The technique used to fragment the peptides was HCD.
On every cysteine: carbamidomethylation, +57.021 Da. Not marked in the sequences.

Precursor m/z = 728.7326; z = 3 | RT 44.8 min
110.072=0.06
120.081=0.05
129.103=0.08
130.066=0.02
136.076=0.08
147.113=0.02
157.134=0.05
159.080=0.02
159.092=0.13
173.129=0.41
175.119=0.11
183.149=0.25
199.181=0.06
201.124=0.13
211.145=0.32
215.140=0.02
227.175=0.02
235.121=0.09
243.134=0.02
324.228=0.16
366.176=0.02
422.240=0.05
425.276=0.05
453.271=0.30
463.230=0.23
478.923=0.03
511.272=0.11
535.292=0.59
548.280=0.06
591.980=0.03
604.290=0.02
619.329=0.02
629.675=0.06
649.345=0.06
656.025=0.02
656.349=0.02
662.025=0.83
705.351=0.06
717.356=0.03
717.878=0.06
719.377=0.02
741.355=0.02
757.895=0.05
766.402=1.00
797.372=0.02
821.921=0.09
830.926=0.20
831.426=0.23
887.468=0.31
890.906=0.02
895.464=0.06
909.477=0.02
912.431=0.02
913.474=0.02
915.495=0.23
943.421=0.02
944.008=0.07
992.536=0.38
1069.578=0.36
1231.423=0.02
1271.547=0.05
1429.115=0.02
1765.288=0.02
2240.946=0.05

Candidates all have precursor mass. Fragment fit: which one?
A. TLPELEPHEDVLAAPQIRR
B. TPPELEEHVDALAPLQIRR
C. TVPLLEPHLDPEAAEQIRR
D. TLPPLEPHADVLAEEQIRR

C, i.e. TVPLLEPHLDPEAAEQIRR.

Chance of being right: 0.99
Fragment matches: 175.119 y1, 422.240 y7^2, 1069.578 y9, 535.292 y9^2, 649.345 y11^2, 717.878 y12^2, 766.402 y13^2, 830.926 y14^2, 887.468 y15^2, 944.008 y16^2, 629.675 y16^3, 992.536 y17^2, 662.025 y17^3, 201.124 b2, 757.895 y13-17^2, 821.921 y14-18^2, 173.129 a2, 183.149 internal PL-28, 199.181 internal LL-28, 211.145 internal PL, 215.140 internal LE-28, 227.175 internal LL, 235.121 internal PH, 243.134 internal LE, 324.228 internal PLL, 366.176 internal HLD, 453.271 internal PLLE, 463.230 internal PHLD, 110.072 immonium H, 831.426 y14^2 isotope